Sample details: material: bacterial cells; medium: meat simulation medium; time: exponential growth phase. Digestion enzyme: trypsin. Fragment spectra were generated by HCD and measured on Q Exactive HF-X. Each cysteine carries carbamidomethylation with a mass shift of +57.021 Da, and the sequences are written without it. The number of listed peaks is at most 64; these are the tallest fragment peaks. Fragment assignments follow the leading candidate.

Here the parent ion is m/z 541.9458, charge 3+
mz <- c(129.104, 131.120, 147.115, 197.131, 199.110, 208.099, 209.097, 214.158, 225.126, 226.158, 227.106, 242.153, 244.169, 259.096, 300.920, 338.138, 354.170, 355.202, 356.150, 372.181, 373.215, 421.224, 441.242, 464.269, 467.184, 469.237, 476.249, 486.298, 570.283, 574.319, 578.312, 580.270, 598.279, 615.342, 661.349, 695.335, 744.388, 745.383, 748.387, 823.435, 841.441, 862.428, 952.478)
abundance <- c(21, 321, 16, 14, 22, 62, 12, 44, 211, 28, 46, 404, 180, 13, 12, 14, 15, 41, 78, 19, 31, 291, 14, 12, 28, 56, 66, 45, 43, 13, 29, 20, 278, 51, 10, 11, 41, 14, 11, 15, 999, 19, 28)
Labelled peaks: [(744.388, "b7-H2O"), (578.312, "b5"), (862.428, "y7"), (574.319, "y4"), (464.269, "b4"), (748.387, "y6"), (661.349, "y5")]
Suggested sequence: HLNVNPSNSSWVNR (confidence 90%)
Monoisotopic mass: 1622.7914 Da
Matched intensity: 4%
Bond coverage: 6 of 13
Protein match: Transketolase (tkt, A0AAW8R8E8)
Protein's organism: Carnobacterium divergens
Residues whose order the peaks leave open: H1-V4, P6-S7, W11-R14
Likely interfering peptide: IQPEELEPK, 2+, precursor 541.80. Ions: y1 147.115, b2 242.153, y2 244.169, y3 373.215, y4 486.298, y5 615.342, y7 841.441